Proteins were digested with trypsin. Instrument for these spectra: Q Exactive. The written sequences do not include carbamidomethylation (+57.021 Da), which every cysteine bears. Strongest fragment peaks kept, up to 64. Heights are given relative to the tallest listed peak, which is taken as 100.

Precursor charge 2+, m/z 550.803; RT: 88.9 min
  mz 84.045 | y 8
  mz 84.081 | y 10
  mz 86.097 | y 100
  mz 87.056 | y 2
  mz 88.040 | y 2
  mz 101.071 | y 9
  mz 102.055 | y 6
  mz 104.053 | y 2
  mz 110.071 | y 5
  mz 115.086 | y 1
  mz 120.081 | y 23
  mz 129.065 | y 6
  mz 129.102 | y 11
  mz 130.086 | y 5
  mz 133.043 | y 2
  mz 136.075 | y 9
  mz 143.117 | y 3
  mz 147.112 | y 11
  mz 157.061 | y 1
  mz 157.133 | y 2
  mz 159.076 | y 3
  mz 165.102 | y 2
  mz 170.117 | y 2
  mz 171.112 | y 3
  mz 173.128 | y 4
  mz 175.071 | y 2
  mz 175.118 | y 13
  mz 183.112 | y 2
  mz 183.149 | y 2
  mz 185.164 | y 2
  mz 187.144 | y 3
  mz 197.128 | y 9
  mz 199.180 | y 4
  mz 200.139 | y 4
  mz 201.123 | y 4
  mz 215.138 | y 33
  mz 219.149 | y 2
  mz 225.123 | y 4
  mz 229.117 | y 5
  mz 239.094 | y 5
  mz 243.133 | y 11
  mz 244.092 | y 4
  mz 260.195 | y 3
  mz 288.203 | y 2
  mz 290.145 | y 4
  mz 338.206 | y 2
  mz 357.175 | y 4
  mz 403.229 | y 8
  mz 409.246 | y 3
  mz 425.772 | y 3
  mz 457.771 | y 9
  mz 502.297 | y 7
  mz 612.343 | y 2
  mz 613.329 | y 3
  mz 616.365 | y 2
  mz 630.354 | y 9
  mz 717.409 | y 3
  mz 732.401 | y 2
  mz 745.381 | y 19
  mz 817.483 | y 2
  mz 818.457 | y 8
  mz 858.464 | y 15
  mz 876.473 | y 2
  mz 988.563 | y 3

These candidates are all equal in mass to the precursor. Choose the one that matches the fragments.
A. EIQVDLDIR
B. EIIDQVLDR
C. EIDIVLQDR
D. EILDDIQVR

The peptide is EIIDQVLDR (B).

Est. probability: 0.99
Matched peaks: {"84.045": "immonium E-H2O", "86.097": "immonium L/I", "88.040": "immonium D", "101.071": "immonium Q", "102.055": "a1+", "175.118": "y1+", "201.123": "int. ID-CO", "215.138": "a2+", "225.123": "b2-H2O+", "229.117": "int. ID", "243.133": "b2+", "244.092": "int. DQ", "290.145": "y2+", "338.206": "b3-H2O+", "357.175": "int. IDQ", "403.229": "y3+", "502.297": "y4+", "612.343": "y5-H2O+", "613.329": "y5-NH3+", "630.354": "y5+", "745.381": "y6+", "858.464": "y7+"}